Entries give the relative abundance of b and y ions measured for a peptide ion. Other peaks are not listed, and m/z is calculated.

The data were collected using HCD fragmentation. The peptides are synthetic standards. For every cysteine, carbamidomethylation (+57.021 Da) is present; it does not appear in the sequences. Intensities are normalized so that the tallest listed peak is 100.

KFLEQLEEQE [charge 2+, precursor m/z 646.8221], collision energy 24
- 148.060	78 "y1"
- 276.119	58 "y2"
- 276.171	9 "b2"
- 323.682	2 "b5(2+)"
- 380.224	3 "b6(2+)"
- 389.255	34 "b3"
- 405.162	20 "y3"
- 444.745	16 "b7(2+)"
- 509.266	42 "b8(2+)"
- 518.297	39 "b4"
- 534.204	14 "y4"
- 573.295	22 "b9(2+)"
- 646.356	51 "b5"
- 759.440	68 "b6"
- 775.347	9 "y6"
- 888.483	94 "b7"
- 904.389	7 "y7"
- 1017.525	100 "b8"
- 1145.584	37 "b9"

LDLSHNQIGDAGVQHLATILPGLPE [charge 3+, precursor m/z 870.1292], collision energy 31
- 148.060	1 "y1"
- 245.113	100 "y2"
- 358.197	1 "y3"
- 512.271	9 "y5"
- 566.293	1 "b5"
- 625.356	2 "y6"
- 680.336	3 "b6"
- 793.390	8 "b15(2+)"
- 808.395	4 "b7"
- 849.932	10 "b16(2+)"
- 885.450	13 "b17(2+)"
- 921.479	5 "b8"
- 935.974	14 "b18(2+)"
- 978.500	5 "b9"
- 992.516	11 "b19(2+)"
- 1049.058	15 "b20(2+)"
- 1093.527	5 "b10"
- 1126.095	5 "b22(2+)"
- 1164.564	2 "b11"
- 1182.637	2 "b23(2+)"
- 1221.586	1 "b12"
- 1320.654	2 "b13"
- 1448.713	2 "b14"

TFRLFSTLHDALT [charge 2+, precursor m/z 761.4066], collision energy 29
- 120.066	1 "y1"
- 233.150	1 "y2"
- 249.123	1 "b2"
- 405.224	2 "b3"
- 419.214	1 "y4"
- 483.774	1 "b8(2+)"
- 518.309	1 "b4"
- 552.303	12 "b9(2+)"
- 556.273	5 "y5"
- 559.298	1 "y10(2+)"
- 609.817	83 "b10(2+)"
- 637.349	1 "y11(2+)"
- 645.336	100 "b11(2+)"
- 665.377	3 "b5"
- 669.357	1 "y6"
- 701.878	34 "b12(2+)"
- 710.883	2 "y12(2+)"
- 752.409	8 "b6"
- 770.404	1 "y7"
- 853.457	4 "b7"
- 857.436	1 "y8"
- 966.541	14 "b8"
- 1004.505	1 "y9"
- 1103.600	2 "b9"
- 1117.589	1 "y10"
- 1218.627	1 "b10"
- 1273.690	1 "y11"
- 1289.664	1 "b11"

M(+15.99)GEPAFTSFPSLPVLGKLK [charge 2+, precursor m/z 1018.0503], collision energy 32
- 205.064	46 "b2"
- 260.197	7 "y2"
- 334.107	56 "b3"
- 388.292	6 "y3"
- 431.159	5 "b4"
- 445.313	23 "y4"
- 502.197	7 "b5"
- 526.347	3 "y10(2+)"
- 558.397	18 "y5"
- 649.265	10 "b6"
- 750.313	3 "b7"
- 754.519	66 "y7"
- 767.456	3 "y14(2+)"
- 851.501	12 "y16(2+)"
- 867.603	6 "y8"
- 954.635	7 "y9"
- 984.413	4 "b9"
- 1051.687	100 "y10"
- 1198.756	24 "y11"
- 1285.788	28 "y12"
- 1386.836	32 "y13"
- 1533.904	15 "y14"
- 1604.941	7 "y15"
- 1701.994	20 "y16"

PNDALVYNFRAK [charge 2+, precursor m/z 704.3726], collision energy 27
- 147.113	4 "y1"
- 212.103	27 "b2"
- 218.150	4 "y2"
- 327.130	56 "b3"
- 374.251	5 "y3"
- 398.167	58 "b4"
- 505.793	1 "y8(2+)"
- 511.251	44 "b5"
- 521.319	9 "y4"
- 541.311	6 "y9(2+)"
- 595.801	5 "b10(2+)"
- 598.825	9 "y10(2+)"
- 610.320	24 "b6"
- 631.320	7 "b11(2+)"
- 635.362	27 "y5"
- 655.846	20 "y11(2+)"
- 773.383	5 "b7"
- 798.426	100 "y6"
- 887.426	2 "b8"
- 897.494	90 "y7"
- 1010.578	45 "y8"
- 1034.494	1 "b9"
- 1081.615	25 "y9"
- 1190.595	3 "b10"
- 1196.642	27 "y10"
- 1261.632	2 "b11"
- 1310.685	12 "y11"